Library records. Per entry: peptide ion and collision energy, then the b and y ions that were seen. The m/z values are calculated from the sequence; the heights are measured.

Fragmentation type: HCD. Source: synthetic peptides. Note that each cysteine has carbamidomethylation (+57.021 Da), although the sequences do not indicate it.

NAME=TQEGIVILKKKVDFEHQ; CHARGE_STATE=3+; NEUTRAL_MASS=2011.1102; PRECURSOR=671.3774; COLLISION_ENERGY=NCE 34
#Product m/z  abundance [%]  ion
147.076  42  y1
230.114  100  b2
284.135  68  y2
359.156  18  b3
413.178  8  y3
416.178  10  b4
451.722  2  y7²⁺
515.769  6  y8²⁺
560.246  19  y4
579.817  10  y9²⁺
636.359  14  y10²⁺
675.273  19  y5
692.901  17  y11²⁺
742.435  28  y12²⁺
774.342  21  y6
798.977  6  y13²⁺
827.488  26  y14²⁺
892.009  42  y15²⁺
902.437  27  y7
1030.532  28  y8
1158.627  23  y9
1271.711  17  y10
1384.795  7  y11

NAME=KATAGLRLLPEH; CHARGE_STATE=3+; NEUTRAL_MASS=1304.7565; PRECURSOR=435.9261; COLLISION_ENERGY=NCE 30
#Product m/z  abundance [%]  ion
156.077  100  y1
191.590  1  y3²⁺
200.139  5  b2
285.119  5  y2
301.187  1  b3
349.719  2  b7²⁺
372.224  1  b4
382.172  35  y3
382.724  1  y6²⁺
406.261  2  b8²⁺
429.246  1  b5
439.266  1  y7²⁺
462.803  8  b9²⁺
467.777  6  y8²⁺
495.256  2  y4
503.296  11  y9²⁺
511.329  4  b10²⁺
542.330  1  b6
553.819  50  y10²⁺
575.851  18  b11²⁺
589.338  75  y11²⁺
608.340  1  y5
764.441  1  y6
877.525  1  y7
924.599  2  b9
934.547  3  y8
1005.584  3  y9

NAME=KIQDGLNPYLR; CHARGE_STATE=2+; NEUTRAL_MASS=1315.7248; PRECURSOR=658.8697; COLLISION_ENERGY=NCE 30
#Product m/z  abundance [%]  ion
175.119  19  y1
242.186  13  b2
288.203  2  y2
370.245  9  b3
451.266  1  y3
485.272  29  b4
538.280  7  y9²⁺
548.319  38  y4
594.822  3  y10²⁺
655.377  5  b6
662.362  25  y5
769.420  8  b7
775.446  5  y6
832.468  78  y7
947.495  55  y8
1075.553  100  y9
1142.620  5  b10
1188.637  42  y10

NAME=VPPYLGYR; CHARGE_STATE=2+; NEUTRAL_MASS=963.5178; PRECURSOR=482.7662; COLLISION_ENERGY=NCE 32
#Product m/z  abundance [%]  ion
175.119  3  y1
197.128  14  b2
294.181  1  b3
336.179  1  y5²⁺
338.182  1  y2
384.706  21  y6²⁺
395.204  5  y3
433.232  89  y7²⁺
457.245  1  b4
508.288  9  y4
570.329  1  b5
671.351  11  y5
768.404  100  y6
865.457  5  y7

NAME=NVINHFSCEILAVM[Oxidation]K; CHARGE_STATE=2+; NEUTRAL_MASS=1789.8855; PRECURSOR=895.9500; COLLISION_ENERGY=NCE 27
#Product m/z  abundance [%]  ion
214.119  63  b2
294.148  100  y2
327.203  33  b3
393.217  54  y3
464.254  34  y4
551.243  31  b9²⁺
577.338  33  y5
578.305  25  b5
607.785  41  b10²⁺
664.327  42  b11²⁺
675.831  40  y11²⁺
699.845  34  b12²⁺
725.373  39  b6
732.852  40  y12²⁺
789.394  58  y13²⁺
1066.527  42  y9
1101.478  54  b9
1213.596  71  y10
1214.562  83  b10
1327.646  57  b11
1350.654  34  y11
1398.683  85  b12
1464.697  44  y12
1497.752  51  b13

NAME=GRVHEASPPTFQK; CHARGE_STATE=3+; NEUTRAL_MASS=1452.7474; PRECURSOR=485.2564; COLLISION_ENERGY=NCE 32
#Product m/z  abundance [%]  ion
147.113  13  y1
214.130  5  b2
225.632  29  b4²⁺
275.171  9  y2
290.154  100  b5²⁺
310.674  7  y5²⁺
313.198  3  b3
325.672  75  b6²⁺
359.200  79  y6²⁺
369.188  46  b7²⁺
402.716  5  y7²⁺
417.714  13  b8²⁺
422.240  15  y3
450.257  72  b4
466.241  5  b9²⁺
516.765  11  b10²⁺
523.287  10  y4
571.285  11  y10²⁺
579.300  22  b5
590.299  7  b11²⁺
620.340  87  y5
650.337  20  b6
717.393  100  y6
737.369  55  b7
804.425  28  y7
875.462  10  y8
1004.505  3  y9
1032.522  4  b10
1179.591  1  b11

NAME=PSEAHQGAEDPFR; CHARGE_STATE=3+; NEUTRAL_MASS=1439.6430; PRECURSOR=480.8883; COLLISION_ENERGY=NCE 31
#Product m/z  abundance [%]  ion
175.119  39  y1
185.092  14  b2
210.124  4  y3²⁺
261.619  5  b5²⁺
314.135  4  b3
322.187  5  y2
325.648  11  b6²⁺
354.159  14  b7²⁺
385.172  8  b4
419.240  100  y3
454.199  5  b9²⁺
511.712  12  b10²⁺
522.231  14  b5
528.747  20  y9²⁺
534.267  25  y4
564.265  15  y10²⁺
663.310  20  y5
672.302  57  y12²⁺
791.368  41  y7
919.427  17  y8

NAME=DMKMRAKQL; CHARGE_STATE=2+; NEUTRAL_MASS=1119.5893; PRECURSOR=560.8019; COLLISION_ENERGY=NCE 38
#Product m/z  abundance [%]  ion
132.102  26  y1
431.225  16  b7²⁺
495.255  17  b8²⁺
503.288  17  y8²⁺
615.394  44  y5
662.311  25  b5
746.434  100  y6
861.443  46  b7
874.529  71  y7

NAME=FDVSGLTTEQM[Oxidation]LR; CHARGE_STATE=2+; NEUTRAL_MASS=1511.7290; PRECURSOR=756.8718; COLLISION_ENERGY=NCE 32
#Product m/z  abundance [%]  ion
175.119  12  y1
263.103  100  b2
288.203  7  y2
362.171  16  b3
397.197  1  y6²⁺
435.238  8  y3
447.721  2  y7²⁺
449.203  8  b4
504.263  1  y8²⁺
506.225  7  b5
563.297  18  y4
576.290  1  y10²⁺
619.309  4  b6
625.824  1  y11²⁺
692.340  18  y5
720.356  2  b7
793.387  34  y6
894.435  66  y7
1007.519  12  y8
1064.541  30  y9
1151.573  38  y10
1250.641  5  y11
1365.668  2  y12

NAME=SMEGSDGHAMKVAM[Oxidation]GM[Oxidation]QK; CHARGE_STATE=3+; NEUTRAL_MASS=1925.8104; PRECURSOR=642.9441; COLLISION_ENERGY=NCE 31
#Product m/z  abundance [%]  ion
147.113  6  y1
219.080  63  b2
275.171  3  y2
348.122  10  b3
479.228  9  y4
563.774  2  y10²⁺
615.766  2  b12²⁺
626.264  9  y5
632.304  7  y11²⁺
660.815  22  y12²⁺
697.301  17  y6
718.328  11  y13²⁺
761.844  11  y14²⁺
790.355  82  y15²⁺
796.369  11  y7
854.876  100  y16²⁺
1055.505  7  y9
1126.542  3  y10

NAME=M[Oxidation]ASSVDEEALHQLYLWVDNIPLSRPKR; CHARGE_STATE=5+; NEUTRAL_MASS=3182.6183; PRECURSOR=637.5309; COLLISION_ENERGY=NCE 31
#Product m/z  abundance [%]  ion
175.119  10  y1
215.138  1  y5³⁺
219.080  15  b2
285.184  1  y7³⁺
306.112  4  b3
393.144  1  b4
400.267  2  y3
427.272  33  y7²⁺
432.258  2  y11³⁺
483.814  6  y8²⁺
492.212  2  b5
494.284  3  y12³⁺
540.835  34  y9²⁺
593.756  2  b11²⁺
598.349  100  y10²⁺
607.239  2  b6
647.883  75  y11²⁺
657.785  20  b12²⁺
712.401  1  y17³⁺
714.327  19  b13²⁺
736.282  1  b7
740.923  38  y12²⁺
795.859  12  b14²⁺
797.465  8  y13²⁺
852.401  3  b15²⁺
859.803  1  y21³⁺
865.324  1  b8
878.996  2  y14²⁺
898.145  2  y22³⁺
945.441  1  b16²⁺
999.568  1  y16²⁺
1186.505  1  b11
1427.647  1  b13

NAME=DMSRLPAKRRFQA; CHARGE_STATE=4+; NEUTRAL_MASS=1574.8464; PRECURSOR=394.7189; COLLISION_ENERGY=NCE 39
#Product m/z  abundance [%]  ion
245.608  4  b4²⁺
247.075  5  b2
325.195  4  y8³⁺
403.243  18  y6²⁺
414.923  13  y10³⁺
438.762  24  y7²⁺
443.934  100  y11³⁺
487.288  100  y8²⁺
487.614  21  y12³⁺
490.208  14  b4
521.283  10  y4
543.830  23  y9²⁺

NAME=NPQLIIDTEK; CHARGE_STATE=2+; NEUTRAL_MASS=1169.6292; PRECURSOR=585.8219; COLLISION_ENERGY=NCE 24
#Product m/z  abundance [%]  ion
147.113  3  y1
212.103  7  b2
276.155  1  y2
340.162  16  b3
359.703  2  y6²⁺
377.203  9  y3
416.245  1  y7²⁺
453.246  14  b4
480.274  9  y8²⁺
492.230  18  y4
528.800  100  y9²⁺
566.330  7  b5
605.314  34  y5
679.414  3  b6
718.398  40  y6
794.441  2  b7
831.482  33  y7
895.488  1  b8
959.541  12  y8
1024.531  1  b9
1056.594  1  y9

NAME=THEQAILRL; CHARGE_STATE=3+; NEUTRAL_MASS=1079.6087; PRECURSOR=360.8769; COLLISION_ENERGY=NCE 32
#Product m/z  abundance [%]  ion
132.102  36  y1
239.114  43  b2
248.611  2  b4²⁺
284.130  2  b5²⁺
288.203  61  y2
368.156  26  b3
401.287  100  y3
496.215  23  b4
514.371  31  y4
567.252  13  b5
585.408  5  y5